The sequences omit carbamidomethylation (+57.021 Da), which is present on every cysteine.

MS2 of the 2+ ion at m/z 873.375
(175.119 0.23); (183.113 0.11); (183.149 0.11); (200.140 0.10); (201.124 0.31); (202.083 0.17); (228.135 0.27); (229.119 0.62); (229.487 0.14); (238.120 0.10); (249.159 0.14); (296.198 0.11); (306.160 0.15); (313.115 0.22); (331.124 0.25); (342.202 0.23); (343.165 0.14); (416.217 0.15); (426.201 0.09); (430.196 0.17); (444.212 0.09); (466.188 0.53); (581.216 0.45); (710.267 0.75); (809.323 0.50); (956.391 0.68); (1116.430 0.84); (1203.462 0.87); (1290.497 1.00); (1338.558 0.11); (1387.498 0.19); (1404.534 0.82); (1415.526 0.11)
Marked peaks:
1290.497: y10
1203.462: y9
1116.430: y8
1404.534: y11
710.267: y5
956.391: y7
229.119: b2
466.188: y3
809.323: y6
581.216: y4
201.124: a2
228.135: int. IN
175.119: y1
342.202: b3
1387.498: y11-NH3
202.083: int. NS
430.196: int. DINS
306.160: y2
200.140: int. IN-CO
Best candidate: LDINSSCFVEDCMR
Estimated probability: 99%
Formula: C70H112N20O26S3
Explained intensity: 83%
Bonds covered: 12 of 13
Neutral mass: 1744.735 Da
Stretches of unproven order: L1-D2

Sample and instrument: Experimental condition: organism: Plasmodium falciparum; strain: NF54; extract: streptavidin pull-down of biotinylated proteins; method: nanoLC-MS/MS Orbitrap Exploris 480 DDA positive mode. Proteins were cut into peptides with trypsin. Spectra were acquired by HCD fragmentation.